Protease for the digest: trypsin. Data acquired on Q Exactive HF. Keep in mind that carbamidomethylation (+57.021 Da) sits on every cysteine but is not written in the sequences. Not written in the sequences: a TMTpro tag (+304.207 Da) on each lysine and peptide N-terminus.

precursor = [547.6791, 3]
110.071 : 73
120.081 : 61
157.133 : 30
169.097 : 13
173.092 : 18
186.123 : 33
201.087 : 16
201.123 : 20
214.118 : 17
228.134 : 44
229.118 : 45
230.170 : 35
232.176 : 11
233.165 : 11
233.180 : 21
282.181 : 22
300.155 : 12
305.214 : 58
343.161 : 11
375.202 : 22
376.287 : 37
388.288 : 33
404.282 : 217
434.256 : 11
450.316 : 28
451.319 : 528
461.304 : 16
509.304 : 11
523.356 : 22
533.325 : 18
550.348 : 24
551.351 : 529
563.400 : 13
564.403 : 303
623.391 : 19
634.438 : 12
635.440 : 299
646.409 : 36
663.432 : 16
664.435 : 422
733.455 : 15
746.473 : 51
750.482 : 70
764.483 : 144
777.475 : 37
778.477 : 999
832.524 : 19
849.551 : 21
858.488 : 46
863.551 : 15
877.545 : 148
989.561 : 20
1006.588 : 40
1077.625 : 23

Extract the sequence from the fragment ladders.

Precursor: m/z 547.6791; charge: 3+; neutral mass: 1640.015 Da.

y ladder (C-terminus first), start = water + proton (19.018):
y1 451.319: +432.301 = K(+304.21)
y2 564.403: +113.084 = L/I
y3 635.440: +71.037 = A
y4 764.483: +129.043 = E
y5 863.551: +99.068 = V
From the final y ion to the full peptide (MH+): 777.47 = a gap (residues unknown)

b series, read from the N-terminus, beginning at a proton (1.007):
b1 404.282: +403.275 = V with the terminal +304.21
b2 551.351: +147.069 = F
b3 664.435: +113.084 = L/I
b4 778.477: +114.042 = N
b5 877.545: +99.068 = V
b6 1006.588: +129.043 = E
b7 1077.625: +71.037 = A
Gap between the last b ion and the whole peptide (MH+, less water): 545.39 = a mass that would fit K(+304.21) + L/I

So the match is VFLNVEALK, and its mass works out to 1640.016 Da. Telling L from I takes more than these masses.

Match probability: 99%
Peak annotations:
mz,ion
778.477,b4+
551.351,b2+
451.319,y1+
664.435,b3+
564.403,y2+
635.440,y3+
404.282,b1+
877.545,b5+
764.483,y4+
750.482,a4+
120.081,imm. F
305.214,whole tag
746.473,y4-H2O+
229.118,int(VE)
228.134,int(LN)
1006.588,b6+
376.287,a1+
186.123,int(NV-CO)
1077.625,b7+
523.356,a2+
375.202,int(FLN)
849.551,a5+
989.561,b6-NH3+
201.123,int(VE-CO)
173.092,int(EA-CO)
214.118,int(NV)
201.087,int(EA)
863.551,y5+
300.155,int(VEA)
343.161,int(NVE)